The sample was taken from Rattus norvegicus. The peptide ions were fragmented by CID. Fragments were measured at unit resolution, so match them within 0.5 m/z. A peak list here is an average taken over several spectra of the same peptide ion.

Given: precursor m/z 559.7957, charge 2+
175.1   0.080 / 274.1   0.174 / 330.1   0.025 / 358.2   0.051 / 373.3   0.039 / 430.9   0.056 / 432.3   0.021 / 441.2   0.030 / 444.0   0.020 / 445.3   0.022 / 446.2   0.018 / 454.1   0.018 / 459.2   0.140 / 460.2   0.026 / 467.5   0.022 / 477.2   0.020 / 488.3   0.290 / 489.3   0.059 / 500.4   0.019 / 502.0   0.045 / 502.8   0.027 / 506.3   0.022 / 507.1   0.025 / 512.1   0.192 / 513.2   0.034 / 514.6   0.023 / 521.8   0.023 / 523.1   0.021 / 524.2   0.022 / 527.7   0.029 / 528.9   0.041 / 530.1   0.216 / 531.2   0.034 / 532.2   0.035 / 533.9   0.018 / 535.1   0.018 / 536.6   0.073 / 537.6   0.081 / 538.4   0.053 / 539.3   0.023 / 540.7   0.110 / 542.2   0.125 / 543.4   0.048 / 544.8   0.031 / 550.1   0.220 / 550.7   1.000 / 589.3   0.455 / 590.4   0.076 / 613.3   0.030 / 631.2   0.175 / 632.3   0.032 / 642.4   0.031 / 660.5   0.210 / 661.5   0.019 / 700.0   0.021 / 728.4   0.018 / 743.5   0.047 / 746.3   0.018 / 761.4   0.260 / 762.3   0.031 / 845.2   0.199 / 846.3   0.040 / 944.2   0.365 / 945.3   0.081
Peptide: Q(pyro)FVTATDVVR (0.99)
Calculated mass: 1117.5768 Da
Intensity explained: 76%
Bonds covered: 7 of 9
Order not fixed by the main ion series: Q1-V3
Peak assignments: y1 at 175.1; y2 at 274.1; y3 at 373.3; y4 at 488.3; y5 at 589.3; y6 at 660.5; y7 at 761.4; b3 at 358.2; b4 at 459.2; b5 at 530.1; b6 at 631.2; b7 at 746.3; b8 at 845.2; b9 at 944.2; y6-H2O at 642.4; y7-H2O at 743.5; b4-H2O at 441.2; b5-H2O at 512.1; b6-H2O at 613.3; a3 at 330.1; precursor-H2O(2+) at 550.7; b4 iso1 at 460.2; y4 iso1 at 489.3; b5 iso1 at 531.2; y5 iso1 at 590.4; b6 iso1 at 632.3; y6 iso1 at 661.5; y7 iso1 at 762.3; b8 iso1 at 846.3; b9 iso1 at 945.3